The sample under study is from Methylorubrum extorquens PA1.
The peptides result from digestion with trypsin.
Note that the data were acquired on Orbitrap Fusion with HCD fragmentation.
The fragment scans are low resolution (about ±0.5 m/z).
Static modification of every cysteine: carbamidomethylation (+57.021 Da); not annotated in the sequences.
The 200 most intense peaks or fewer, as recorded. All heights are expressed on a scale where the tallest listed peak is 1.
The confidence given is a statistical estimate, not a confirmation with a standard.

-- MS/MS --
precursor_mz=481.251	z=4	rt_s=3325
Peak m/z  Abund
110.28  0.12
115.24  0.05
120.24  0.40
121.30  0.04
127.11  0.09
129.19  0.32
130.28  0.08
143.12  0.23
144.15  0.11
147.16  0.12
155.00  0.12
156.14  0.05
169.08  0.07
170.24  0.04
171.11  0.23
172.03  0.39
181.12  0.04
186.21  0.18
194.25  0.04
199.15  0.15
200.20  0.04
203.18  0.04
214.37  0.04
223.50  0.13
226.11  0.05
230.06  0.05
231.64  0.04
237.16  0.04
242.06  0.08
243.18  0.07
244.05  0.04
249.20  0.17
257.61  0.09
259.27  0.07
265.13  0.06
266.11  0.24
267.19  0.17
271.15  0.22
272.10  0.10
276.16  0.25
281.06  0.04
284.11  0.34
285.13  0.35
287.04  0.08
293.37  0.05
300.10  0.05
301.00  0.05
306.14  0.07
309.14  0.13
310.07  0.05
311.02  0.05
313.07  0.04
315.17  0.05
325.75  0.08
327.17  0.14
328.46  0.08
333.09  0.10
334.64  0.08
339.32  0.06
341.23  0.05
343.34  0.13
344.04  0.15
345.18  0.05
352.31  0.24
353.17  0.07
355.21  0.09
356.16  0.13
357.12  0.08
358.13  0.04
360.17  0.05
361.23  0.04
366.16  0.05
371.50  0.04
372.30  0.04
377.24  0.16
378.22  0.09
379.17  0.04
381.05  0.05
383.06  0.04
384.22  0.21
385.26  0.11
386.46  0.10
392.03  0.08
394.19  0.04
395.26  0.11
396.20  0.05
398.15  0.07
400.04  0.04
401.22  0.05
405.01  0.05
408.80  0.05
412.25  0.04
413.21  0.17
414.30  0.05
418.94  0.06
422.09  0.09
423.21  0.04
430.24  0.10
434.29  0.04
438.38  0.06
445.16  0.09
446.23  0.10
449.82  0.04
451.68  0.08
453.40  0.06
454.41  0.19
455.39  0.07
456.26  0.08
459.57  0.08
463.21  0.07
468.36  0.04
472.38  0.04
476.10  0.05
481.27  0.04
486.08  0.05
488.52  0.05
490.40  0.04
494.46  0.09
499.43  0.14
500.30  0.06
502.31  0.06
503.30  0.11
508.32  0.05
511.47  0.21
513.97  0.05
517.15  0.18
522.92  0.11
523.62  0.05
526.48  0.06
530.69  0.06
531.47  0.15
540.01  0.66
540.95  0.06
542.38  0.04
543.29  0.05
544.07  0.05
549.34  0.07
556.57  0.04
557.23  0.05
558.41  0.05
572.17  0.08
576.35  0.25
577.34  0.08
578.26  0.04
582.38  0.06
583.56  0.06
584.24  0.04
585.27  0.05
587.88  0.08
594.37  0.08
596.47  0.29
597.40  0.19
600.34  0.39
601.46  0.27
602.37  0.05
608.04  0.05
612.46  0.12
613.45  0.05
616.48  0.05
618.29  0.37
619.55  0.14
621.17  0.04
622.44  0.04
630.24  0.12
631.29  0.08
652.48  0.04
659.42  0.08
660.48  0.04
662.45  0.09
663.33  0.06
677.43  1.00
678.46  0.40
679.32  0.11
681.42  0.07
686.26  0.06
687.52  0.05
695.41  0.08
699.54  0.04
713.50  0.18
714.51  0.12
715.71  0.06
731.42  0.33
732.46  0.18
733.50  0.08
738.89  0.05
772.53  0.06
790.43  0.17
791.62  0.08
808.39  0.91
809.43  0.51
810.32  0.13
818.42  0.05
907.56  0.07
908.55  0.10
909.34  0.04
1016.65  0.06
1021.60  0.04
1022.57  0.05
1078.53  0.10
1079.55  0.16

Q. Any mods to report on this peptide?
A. Nope.

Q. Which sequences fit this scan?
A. FKTPSGIIGNVMTYEHK (near certain)

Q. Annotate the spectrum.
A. 120.24 immonium F | 129.19 y1-H2O | 147.16 y1 | 276.16 b2 | 284.11 y2 | 377.24 b3 | 395.26 y3-H2O | 413.21 y3 | 414.30 y3 iso1 | 511.47 y8²⁺ | 540.01 y9²⁺ | 576.35 y4 | 577.34 y4 iso1 | 596.47 y10²⁺ | 600.34 b6-H2O | 618.29 b6 | 677.43 y5 | 678.46 y5 iso1 | 731.42 b7 | 732.46 b7 iso1 | 808.39 y6 | 809.43 y6 iso1 | 1078.53 y9

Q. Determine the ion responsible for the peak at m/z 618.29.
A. You are looking at b6 at m/z 618.29, which corresponds to the first 6 residues (FKTPSG), charge 1+.